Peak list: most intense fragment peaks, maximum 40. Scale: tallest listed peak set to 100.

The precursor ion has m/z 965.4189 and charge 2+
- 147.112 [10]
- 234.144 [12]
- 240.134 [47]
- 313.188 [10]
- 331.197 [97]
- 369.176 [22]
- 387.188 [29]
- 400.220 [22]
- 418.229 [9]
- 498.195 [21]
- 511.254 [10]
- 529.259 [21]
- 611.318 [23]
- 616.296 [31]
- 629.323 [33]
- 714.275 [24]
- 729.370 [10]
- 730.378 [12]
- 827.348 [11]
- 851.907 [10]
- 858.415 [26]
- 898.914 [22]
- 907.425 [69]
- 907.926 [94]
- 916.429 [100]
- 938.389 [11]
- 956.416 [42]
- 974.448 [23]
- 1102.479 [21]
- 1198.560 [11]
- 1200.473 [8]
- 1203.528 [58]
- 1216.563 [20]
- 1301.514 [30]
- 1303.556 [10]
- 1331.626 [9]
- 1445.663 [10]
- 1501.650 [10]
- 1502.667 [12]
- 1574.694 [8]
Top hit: EKENKTEDELSES(ph)PSK [0.98]
Modifications: phosphorylation on S13
Mass error: -1.0 ppm
Explained intensity: 80%
Bond coverage: 10 of 15
Neutral mass: 1928.823 Da
Order taken from the database: E1-E3, N4-K5, E7-D8, S11-E12
Fragment assignments:
| m/z | ion |
|---|---|
| 916.43 | p-98^2 |
| 331.20 | y3 |
| 1203.53 | y11-98 |
| 240.13 | b2-18 |
| 956.42 | y8 |
| 629.32 | b5 |
| 616.30 | y6-98 |
| 1301.51 | y11 |
| 387.19 | b3 |
| 858.42 | y8-98 |
| 714.28 | y6 |
| 974.45 | b8 |
| 611.32 | b5-18 |
| 400.22 | y4-98 |
| 369.18 | b3-18 |
| 498.20 | y4 |
| 1102.48 | y10-98 |
| 529.26 | y5-98 |
| 1216.56 | b10 |
| 234.14 | y2 |
| 1502.67 | b13-98+i |
| 730.38 | b6 |
| 1198.56 | b10-18 |
| 827.35 | y7 |
| 938.39 | y8-18 |
| 1501.65 | b13-98 |
| 1445.66 | y13-98 |
| 729.37 | y7-98 |
| 851.91 | y15-98^2 |
| 313.19 | y3-18 |
| 147.11 | y1 |
| 1331.63 | y12-98 |
| 1200.47 | y10 |
| 1574.69 | y14-98 |

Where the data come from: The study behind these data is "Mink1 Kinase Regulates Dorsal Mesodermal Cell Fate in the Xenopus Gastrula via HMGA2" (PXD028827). Sample species: Xenopus tropicalis. Recorded for this sample: material: whole embryo lysate, soluble fraction; genotype: wild type; treatment: uninjected control; time: stage 12. Instrument: LTQ Orbitrap Elite.